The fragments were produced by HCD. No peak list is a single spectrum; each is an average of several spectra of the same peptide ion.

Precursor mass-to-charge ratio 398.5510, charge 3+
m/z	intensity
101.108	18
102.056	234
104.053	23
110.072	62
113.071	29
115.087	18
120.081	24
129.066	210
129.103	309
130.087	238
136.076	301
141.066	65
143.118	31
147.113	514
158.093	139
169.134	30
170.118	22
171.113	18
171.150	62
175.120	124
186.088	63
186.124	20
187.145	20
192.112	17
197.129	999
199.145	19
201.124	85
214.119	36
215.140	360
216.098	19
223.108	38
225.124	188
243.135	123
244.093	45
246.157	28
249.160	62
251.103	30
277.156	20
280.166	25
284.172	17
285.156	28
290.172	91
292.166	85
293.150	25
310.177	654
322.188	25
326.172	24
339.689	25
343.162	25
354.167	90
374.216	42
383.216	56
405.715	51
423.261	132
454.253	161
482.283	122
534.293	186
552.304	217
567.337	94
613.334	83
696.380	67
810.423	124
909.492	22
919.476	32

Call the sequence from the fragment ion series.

The precursor ion at m/z 398.5510 carries charge 3+, so its neutral mass is 1192.631 Da.

The y ions, taken from the C-terminus, build up from water plus a proton (19.018):
y1 175.120: +156.102 = R
y2 246.157: +71.037 = A
y3 383.216: +137.059 = H
y4 454.253: +71.037 = A
y5 567.337: +113.084 = L/I
y6 696.380: +129.043 = E
y7 810.423: +114.043 = N
y8 909.492: +99.069 = V
Going from the last y ion to the whole peptide (MH+): 284.15 = a gap, perhaps F + H, or Q + R

b-ion ladder, read starting at the N-terminus, from a single proton (1.007):
b2 186.088: +185.081 = a gap, perhaps A + N, or G + Q
b3 285.156: +99.068 = V

These steps get as far as [185.081 Da]VVNELAHAR, leaving the gaps open. L is written for L/I.

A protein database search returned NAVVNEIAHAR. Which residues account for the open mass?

185.081 Da is NA, whose residues add up to 185.080.
The whole peptide comes to 1192.631 Da, against 1192.631 measured.

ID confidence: 0.99
Ion assignments: E immonium at 102.056; H immonium at 110.072; a2 at 158.093; y1 at 175.120; b2 at 186.088; y3^2 at 192.112; y2 at 246.157; y5^2 at 284.172; b3 at 285.156; y6-H2O^2 at 339.689; y3 at 383.216; y7^2 at 405.715; y4 at 454.253; y5 at 567.337; y6 at 696.380; y7 at 810.423; y8 at 909.492